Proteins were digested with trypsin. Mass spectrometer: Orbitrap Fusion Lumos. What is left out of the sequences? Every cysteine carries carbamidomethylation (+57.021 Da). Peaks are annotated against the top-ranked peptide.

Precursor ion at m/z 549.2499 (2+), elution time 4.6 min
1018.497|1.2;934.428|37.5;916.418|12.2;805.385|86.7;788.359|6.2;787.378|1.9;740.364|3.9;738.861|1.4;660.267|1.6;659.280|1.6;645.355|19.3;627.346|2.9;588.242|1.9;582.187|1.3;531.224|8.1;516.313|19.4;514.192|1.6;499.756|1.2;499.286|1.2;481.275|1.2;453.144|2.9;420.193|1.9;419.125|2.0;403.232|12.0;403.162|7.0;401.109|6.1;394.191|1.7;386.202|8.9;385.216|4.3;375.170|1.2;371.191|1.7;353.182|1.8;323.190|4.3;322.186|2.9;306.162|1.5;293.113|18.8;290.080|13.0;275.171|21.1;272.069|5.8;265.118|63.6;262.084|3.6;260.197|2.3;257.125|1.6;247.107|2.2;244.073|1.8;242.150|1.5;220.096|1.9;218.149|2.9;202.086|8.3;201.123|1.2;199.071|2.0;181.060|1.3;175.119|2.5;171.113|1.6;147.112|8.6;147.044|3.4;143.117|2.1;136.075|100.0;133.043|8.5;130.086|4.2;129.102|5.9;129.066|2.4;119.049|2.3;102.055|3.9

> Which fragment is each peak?
m/z 102.055: immonium E
m/z 129.066: int(GA)
m/z 129.102: y1-H2O
m/z 130.086: y1-NH3
m/z 133.043: immonium C(cam)
m/z 136.075: immonium Y
m/z 147.112: y1
m/z 201.123: y2-NH3
m/z 218.149: y2
m/z 242.150: int(LQ)
m/z 257.125: int(QGA)
m/z 262.084: int(EC-CO)
m/z 265.118: a2
m/z 272.069: int(EC-H2O)
m/z 275.171: y3
m/z 290.080: int(EC)
m/z 293.113: b2
m/z 353.182: int(ELQ-H2O)
m/z 371.191: int(ELQ)
m/z 385.216: y4-H2O
m/z 386.202: y4-NH3
m/z 394.191: y7-H2O 2+
m/z 401.109: int(ECE-H2O)
m/z 403.162: int(CEL)
m/z 403.232: y4
m/z 419.125: int(ECE)
m/z 453.144: b3
m/z 499.286: y5-NH3
m/z 516.313: y5
m/z 531.224: int(CELQ)
m/z 582.187: b4
m/z 627.346: y6-H2O
m/z 645.355: y6
m/z 787.378: y7-H2O
m/z 788.359: y7-NH3
m/z 805.385: y7
m/z 916.418: y8-H2O
m/z 934.428: y8

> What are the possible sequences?
YECELQGAK [99%]

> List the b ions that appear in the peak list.
b2, b3 and b4.

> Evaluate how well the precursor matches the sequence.
The mass error is -0.6 ppm, as the calculated m/z is 549.2502.

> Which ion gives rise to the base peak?
m/z 136.075 represents immonium Y, namely the immonium ion of tyrosine.